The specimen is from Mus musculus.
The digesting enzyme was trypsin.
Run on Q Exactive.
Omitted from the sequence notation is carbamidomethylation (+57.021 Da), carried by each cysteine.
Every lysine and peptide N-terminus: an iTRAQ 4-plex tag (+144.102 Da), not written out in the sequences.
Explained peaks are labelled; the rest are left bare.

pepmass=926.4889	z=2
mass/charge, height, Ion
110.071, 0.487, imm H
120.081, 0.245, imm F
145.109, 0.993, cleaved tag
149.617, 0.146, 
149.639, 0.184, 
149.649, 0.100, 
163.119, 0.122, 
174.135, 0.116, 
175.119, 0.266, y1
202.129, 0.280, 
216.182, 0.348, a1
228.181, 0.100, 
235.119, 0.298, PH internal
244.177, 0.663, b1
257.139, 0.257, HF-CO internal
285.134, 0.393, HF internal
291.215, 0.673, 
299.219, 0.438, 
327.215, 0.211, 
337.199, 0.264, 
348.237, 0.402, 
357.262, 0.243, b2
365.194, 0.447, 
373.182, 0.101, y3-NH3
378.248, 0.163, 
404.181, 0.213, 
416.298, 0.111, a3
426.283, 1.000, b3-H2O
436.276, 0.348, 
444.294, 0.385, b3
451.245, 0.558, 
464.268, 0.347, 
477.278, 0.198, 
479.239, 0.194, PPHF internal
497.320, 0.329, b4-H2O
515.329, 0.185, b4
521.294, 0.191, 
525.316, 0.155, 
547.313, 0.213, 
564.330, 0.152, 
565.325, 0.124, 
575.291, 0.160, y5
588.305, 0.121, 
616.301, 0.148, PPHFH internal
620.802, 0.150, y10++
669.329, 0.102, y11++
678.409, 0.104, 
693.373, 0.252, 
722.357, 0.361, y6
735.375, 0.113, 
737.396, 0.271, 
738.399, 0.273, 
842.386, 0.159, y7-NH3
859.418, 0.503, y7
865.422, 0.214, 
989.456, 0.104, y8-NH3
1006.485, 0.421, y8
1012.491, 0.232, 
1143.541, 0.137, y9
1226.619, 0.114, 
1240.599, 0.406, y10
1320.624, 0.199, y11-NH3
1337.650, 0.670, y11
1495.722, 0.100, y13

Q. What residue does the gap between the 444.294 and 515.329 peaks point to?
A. The observed gap, 71.035, agrees with the residue mass of alanine (A), 71.037.

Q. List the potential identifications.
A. VLSAPPHFHFGQTNR
How sure: 99%
Lower-ranked matches: nothing close

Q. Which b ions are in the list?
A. b1, b2, b3 and b4.

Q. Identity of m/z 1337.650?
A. Ion y11 is the peak at m/z 1337.650: the last 11 residues (PPHFHFGQTNR), charge 1+.

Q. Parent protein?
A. Elongation factor 1-gamma (Eef1g, Q9D8N0), residues 31 to 45.

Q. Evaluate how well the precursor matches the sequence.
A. That is an error of -1.6 ppm, since the calculated m/z is 926.4904.